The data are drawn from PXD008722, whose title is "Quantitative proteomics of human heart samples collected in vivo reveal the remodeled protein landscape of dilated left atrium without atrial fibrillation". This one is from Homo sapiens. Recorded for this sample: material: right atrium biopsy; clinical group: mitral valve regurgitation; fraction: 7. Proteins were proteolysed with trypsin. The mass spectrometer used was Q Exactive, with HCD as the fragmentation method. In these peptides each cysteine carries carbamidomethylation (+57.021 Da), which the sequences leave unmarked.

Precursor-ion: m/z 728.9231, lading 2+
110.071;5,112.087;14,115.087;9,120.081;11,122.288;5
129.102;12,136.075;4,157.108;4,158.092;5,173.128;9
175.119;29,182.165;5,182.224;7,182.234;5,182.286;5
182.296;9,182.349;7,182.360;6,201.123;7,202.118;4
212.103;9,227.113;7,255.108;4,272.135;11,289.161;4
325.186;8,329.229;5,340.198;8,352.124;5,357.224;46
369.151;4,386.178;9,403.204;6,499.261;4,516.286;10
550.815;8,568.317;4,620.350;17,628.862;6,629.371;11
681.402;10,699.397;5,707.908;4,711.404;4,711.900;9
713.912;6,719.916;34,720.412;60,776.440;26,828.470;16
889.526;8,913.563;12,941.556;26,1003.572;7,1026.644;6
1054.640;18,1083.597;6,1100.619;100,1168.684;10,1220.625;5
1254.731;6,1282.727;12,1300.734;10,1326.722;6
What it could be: {"LSRPNIFILNNR": 0.99}
Monoisotopic mass: 1455.8310 Da
Share of listed intensity explained: 81%
Observed mass: 1455.832 Da
Marked peaks: 112.087 immonium R-NH3, 120.081 immonium F, 157.108 y1-H2O, 158.092 y1-NH3, 173.128 a2, 175.119 y1, 201.123 b2, 212.103 internal-PN, 272.135 y2-NH3, 289.161 y2, 325.186 internal-PNI, 329.229 a3, 340.198 b3-NH3, 357.224 b3, 386.178 y3-NH3, 403.204 y3, 499.261 y4-NH3, 516.286 y4, 550.815 y9^2, 568.317 b5, 620.350 y10-NH3^2, 628.862 y10^2, 629.371 y5, 681.402 b6, 719.916 precursor-H2O^2, 720.412 precursor-NH3^2, 776.440 y6, 828.470 b7, 889.526 y7, 913.563 a8, 941.556 b8, 1003.572 y8, 1026.644 a9, 1054.640 b9, 1083.597 y9-NH3, 1100.619 y9, 1168.684 b10, 1254.731 a11, 1282.727 b11, 1326.722 y11-NH3